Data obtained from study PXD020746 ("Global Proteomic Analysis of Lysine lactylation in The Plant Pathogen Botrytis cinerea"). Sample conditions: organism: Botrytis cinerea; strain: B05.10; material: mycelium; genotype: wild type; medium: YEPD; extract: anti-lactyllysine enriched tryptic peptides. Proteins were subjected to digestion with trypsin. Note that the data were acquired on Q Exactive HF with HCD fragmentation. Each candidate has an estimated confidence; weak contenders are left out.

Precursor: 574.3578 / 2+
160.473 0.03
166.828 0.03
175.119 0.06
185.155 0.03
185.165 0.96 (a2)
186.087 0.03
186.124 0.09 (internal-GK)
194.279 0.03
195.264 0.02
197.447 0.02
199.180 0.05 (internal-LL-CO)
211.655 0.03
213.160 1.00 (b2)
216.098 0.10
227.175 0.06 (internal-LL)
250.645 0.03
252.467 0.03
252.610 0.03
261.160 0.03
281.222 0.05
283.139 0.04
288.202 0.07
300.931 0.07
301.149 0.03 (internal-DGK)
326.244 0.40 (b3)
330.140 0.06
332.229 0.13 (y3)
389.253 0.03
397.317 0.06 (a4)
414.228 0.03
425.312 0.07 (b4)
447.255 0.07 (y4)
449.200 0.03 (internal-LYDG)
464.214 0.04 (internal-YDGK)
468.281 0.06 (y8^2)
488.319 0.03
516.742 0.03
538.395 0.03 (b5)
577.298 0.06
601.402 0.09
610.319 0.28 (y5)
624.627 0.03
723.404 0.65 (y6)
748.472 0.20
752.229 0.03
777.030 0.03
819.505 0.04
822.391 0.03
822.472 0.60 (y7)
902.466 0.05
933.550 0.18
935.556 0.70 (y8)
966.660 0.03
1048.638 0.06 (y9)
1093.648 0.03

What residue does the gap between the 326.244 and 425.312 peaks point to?
The distance between the peaks is 99.068, which fits the residue mass of valine (V), 99.068.

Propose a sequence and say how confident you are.
1) VLLVLYDGKK 99%